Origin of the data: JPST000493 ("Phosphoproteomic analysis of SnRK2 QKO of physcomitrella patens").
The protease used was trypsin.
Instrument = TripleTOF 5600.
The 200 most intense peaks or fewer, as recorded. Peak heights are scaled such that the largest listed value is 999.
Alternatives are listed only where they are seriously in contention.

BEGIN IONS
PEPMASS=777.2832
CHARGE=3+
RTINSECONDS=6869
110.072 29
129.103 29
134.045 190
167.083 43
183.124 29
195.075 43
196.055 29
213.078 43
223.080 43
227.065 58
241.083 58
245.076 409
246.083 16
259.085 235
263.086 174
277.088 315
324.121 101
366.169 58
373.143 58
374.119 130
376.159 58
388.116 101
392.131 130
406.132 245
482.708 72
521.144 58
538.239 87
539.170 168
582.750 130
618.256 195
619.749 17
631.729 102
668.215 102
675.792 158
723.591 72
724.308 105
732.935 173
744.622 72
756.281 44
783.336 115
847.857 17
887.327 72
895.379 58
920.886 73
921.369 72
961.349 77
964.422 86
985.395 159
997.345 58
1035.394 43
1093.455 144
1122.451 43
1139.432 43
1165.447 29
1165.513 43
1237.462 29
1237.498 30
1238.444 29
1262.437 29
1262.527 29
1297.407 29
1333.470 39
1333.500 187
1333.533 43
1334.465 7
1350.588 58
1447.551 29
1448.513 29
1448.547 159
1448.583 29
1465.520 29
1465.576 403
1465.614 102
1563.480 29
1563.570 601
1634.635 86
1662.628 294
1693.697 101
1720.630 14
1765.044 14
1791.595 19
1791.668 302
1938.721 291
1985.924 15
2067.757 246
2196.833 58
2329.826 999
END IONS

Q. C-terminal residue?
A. That is aspartate (D).

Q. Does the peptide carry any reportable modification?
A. Yes, namely phosphorylation on S8 and oxidation on M16.

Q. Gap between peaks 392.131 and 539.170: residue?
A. The distance between the peaks is 147.039, which fits the residue mass of methionine (M) with oxidation, 147.035.

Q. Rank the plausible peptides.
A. IDHERDES[+79.9663]EAADDVEM[+15.9949]EED, 99%

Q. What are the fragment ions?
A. 110.072 imm(H), 134.045 y1, 245.076 y2-H2O, 263.086 y2, 277.088 internal-EM[+15.9949], 374.119 y3-H2O, 388.116 internal-EM[+15.9949]E-H2O, 392.131 y3, 406.132 internal-EM[+15.9949]E, 482.708 b8-H3PO4 2+, 538.239 internal-DHER, 539.170 y4, 582.750 b10-H3PO4 2+, 618.256 b11-H3PO4 2+, 631.729 b10 2+, 668.215 y5, 675.792 b12-H3PO4 2+, 744.622 p-H3PO4 3+, 887.327 b15-H2O 2+, 895.379 b7, 920.886 b16-H3PO4 2+, 961.349 b16-NH3 2+, 964.422 b8-H3PO4, 985.395 b17-H3PO4 2+, 997.345 y8, 1093.455 b9-H3PO4, 1333.500 b11, 1448.547 b12, 1465.576 b13-H3PO4, 1563.570 b13, 1634.635 a14, 1662.628 b14, 1693.697 b15-H3PO4, 1791.668 b15, 1938.721 b16, 2067.757 b17, 2196.833 b18, 2329.826 p